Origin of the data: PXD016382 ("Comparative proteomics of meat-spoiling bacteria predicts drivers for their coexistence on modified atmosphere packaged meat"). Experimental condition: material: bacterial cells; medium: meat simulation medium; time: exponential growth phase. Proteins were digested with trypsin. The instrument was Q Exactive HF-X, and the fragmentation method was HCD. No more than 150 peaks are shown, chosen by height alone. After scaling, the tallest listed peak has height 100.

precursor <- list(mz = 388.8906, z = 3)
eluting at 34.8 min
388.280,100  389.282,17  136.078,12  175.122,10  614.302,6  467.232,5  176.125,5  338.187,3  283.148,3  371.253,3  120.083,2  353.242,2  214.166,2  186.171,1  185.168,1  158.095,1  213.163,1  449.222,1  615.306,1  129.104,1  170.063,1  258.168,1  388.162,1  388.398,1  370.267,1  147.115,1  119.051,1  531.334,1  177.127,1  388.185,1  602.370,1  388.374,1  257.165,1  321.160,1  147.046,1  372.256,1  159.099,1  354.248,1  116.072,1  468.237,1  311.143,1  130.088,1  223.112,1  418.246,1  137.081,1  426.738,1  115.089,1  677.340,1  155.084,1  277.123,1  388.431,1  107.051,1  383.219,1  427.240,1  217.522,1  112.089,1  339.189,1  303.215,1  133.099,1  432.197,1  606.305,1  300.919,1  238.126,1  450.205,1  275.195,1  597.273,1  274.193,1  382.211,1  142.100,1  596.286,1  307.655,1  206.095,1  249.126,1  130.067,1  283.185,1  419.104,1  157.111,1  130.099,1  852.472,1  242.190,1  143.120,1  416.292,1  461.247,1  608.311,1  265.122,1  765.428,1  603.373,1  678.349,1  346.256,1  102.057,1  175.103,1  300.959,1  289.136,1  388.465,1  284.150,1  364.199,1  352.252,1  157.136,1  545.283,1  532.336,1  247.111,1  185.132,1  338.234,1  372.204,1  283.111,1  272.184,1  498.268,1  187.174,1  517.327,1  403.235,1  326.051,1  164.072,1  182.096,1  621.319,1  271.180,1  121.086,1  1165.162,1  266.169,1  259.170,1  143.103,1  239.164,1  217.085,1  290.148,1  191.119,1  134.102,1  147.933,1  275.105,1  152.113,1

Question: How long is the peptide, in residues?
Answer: Peptide length = 10 residues.

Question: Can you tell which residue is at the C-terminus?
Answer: K, that is, lysine.

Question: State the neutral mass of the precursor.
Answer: 1163.650 Da, found by subtracting 1.00728 from the m/z and multiplying the difference by 3.

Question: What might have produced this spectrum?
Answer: QALSYALDRK
Confidence in the match: 0.99
Not ruled out: none

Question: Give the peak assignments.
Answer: Imm-R-NH3 112.089; y1-H2O 129.104; y1-NH3 130.088; Imm-Y 136.078; Imm-Y isotope 137.081; y1 147.115; y2²⁺ 152.113; b2-H2O 182.096; y4-H2O²⁺ 257.165; y4²⁺ 266.169; y2 303.215; b4-H2O 382.211; y6²⁺ 383.219; y3 418.246; y7²⁺ 426.738; y7²⁺ isotope 427.240; y4 531.334; y4 isotope 532.336; b5-H2O 545.283; y5 602.370; y5 isotope 603.373; y6 765.428; y7 852.472

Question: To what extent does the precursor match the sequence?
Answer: The theoretical m/z is 388.8839, which gives an error of +17.2 ppm.